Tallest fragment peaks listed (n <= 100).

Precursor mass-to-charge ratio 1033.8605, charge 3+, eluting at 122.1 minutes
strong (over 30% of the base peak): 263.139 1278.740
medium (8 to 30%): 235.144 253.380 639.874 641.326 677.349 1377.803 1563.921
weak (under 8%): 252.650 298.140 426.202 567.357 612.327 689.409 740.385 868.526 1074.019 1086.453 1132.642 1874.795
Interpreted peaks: y(12) 1278.740 | b(2) 263.139 | a(2) 235.144 | y(12)(2+) 639.874 | y(13) 1377.803 | y(15) 1563.921 | y(8) 868.526 | PAE internal 298.140 | y(13)(2+) 689.409 | b(3) 426.202 | y(5) 567.357
Top hit: VYYSTADTNYATWSVVPAEISITHAVIK (confidence 90%)
Mods: none; Formula: C143H215N33O44; Monoisotopic mass: 3098.5601 Da; Error: -0.1 ppm; Share of listed intensity explained: 76%; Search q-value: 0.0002; From protein: Protein DD3-3 (NEMVEDRAFT_v1g239646, A7RNS1); Protein's organism: Nematostella vectensis; Observed mass: 3098.560 Da; Order taken from the database: V1-Y2, S4-W13, S14-V15, P17-I20, S21-T23, H24-K28

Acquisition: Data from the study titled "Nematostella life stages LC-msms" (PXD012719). In terms of species, the sample is from Nematostella vectensis. Proteins were cut into peptides with trypsin. The peptide ions were fragmented by HCD; the mass spectrometer was Q Exactive.